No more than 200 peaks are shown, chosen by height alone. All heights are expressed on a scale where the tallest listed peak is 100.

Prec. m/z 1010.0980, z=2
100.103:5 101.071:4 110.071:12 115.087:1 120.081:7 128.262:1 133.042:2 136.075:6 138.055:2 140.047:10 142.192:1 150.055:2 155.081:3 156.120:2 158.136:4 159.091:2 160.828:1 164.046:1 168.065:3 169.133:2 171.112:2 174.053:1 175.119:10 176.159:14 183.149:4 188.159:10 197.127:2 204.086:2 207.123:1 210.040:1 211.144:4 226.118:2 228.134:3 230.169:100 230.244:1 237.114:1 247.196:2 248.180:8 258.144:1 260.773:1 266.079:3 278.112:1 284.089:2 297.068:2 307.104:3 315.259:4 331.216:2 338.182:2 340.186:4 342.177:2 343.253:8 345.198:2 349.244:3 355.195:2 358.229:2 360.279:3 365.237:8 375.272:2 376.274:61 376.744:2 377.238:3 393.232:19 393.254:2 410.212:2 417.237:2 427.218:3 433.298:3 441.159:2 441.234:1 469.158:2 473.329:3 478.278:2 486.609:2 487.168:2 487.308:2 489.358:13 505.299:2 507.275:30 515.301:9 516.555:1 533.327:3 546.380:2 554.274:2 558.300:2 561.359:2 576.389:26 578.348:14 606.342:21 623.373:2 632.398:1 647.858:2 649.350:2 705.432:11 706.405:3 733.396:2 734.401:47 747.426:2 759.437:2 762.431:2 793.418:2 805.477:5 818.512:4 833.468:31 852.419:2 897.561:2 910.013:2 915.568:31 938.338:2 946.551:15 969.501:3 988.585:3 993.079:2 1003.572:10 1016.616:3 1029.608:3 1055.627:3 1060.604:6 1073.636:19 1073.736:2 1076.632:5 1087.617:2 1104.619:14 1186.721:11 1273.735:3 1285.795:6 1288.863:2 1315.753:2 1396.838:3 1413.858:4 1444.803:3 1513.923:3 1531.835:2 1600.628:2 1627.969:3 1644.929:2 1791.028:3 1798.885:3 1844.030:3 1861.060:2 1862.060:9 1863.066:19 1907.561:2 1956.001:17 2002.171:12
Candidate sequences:
  (tmt)-YNVQVLGTPIESIK(tmt) (near certain, 99%)
PTMs: a TMT 6/10/11-plex tag on the N-terminus and a TMT 6/10/11-plex tag on K14
Calculated monoisotopic mass: 2018.1818 Da
Precursor error: -0.2 ppm
Share of listed intensity explained: 61%
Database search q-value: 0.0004
From protein: carbamoyl-phosphate synthase (ammonia) (NEMVEDRAFT_v1g10511, A7SSG4)
Neutral mass: 2018.181 Da
Stretches of unproven order: none
Peak annotations: y1+ at 376.274; y2+ at 489.358; y3+ at 576.389; y4+ at 705.432; y5+ at 818.512; y6+ at 915.568; y7+ at 1016.616; y8+ at 1073.636; y9+ at 1186.721; y10+ at 1285.795; y11+ at 1413.858; b1+ at 393.232; b2+ at 507.275; b3+ at 606.342; b4+ at 734.401; b5+ at 833.468; b6+ at 946.551; b7+ at 1003.572; b8+ at 1104.619; y6-H2O+ at 897.561; y8-H2O+ at 1055.627; a1+ at 365.237; a3+ at 578.348; a4+ at 706.405; a5+ at 805.477; a8+ at 1076.632; internal-LG at 171.112; internal-PI-CO at 183.149; internal-PI at 211.144; internal-VQ at 228.134; internal-PIE at 340.186; internal-NVQ at 342.177; internal-PIES at 427.218; internal-TPIE at 441.234; imm. Q at 101.071; imm. Y at 136.075; whole tag at 230.169

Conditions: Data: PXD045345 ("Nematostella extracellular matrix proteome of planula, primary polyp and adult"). Sample source (organism): Nematostella vectensis. Sample conditions: material: decellularized mesoglea (extracellular matrix). The protease here was trypsin. Tandem mass spectra were obtained on Q Exactive.